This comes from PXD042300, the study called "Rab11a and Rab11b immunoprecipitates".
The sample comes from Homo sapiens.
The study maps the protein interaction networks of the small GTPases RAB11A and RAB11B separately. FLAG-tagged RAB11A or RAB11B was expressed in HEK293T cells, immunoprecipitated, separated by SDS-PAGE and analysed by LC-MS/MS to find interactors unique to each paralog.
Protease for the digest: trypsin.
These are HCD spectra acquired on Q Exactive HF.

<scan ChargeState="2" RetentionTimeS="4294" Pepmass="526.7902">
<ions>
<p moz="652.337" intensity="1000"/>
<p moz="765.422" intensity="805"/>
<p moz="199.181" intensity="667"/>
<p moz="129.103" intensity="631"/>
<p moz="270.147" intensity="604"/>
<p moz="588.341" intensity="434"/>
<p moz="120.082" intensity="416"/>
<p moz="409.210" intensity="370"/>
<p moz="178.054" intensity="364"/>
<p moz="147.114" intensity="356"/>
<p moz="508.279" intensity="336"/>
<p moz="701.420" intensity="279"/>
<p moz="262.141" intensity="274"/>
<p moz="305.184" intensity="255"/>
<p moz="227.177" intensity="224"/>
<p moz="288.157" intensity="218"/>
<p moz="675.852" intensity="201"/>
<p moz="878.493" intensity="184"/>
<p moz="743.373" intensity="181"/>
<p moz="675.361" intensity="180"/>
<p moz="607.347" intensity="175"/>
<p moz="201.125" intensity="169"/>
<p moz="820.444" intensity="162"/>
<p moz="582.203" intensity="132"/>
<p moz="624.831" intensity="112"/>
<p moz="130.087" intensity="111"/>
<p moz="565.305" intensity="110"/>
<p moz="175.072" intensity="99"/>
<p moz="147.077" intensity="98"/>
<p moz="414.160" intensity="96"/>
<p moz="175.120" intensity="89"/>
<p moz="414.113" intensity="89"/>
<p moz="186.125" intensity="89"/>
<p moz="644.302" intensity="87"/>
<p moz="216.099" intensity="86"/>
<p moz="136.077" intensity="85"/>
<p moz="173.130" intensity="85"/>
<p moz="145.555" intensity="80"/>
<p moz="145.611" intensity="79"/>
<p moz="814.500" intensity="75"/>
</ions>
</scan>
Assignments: y(1)-H2O 129.103, y(1)-NH3 130.087, a(2) 147.077, y(1) 147.114, b(2) 175.072, y(2)-H2O 186.125, b(3)-H2O 270.147, b(3) 288.157, y(3) 305.184, y(5) 565.305, y(6)-CH4SO 588.341, y(6) 652.337, y(7)-CH4SO 701.420, y(7) 765.422
Plausible peptides: {"SSLLSLM[Oxidation]TGK": "99%"}
Share of listed intensity explained: 50%
Cleavages seen: 6 of 9
Protein: Rab11 family-interacting protein 1 (RAB11FIP1, Q6WKZ4)
Protein positions: 434-443
Taxon: Homo sapiens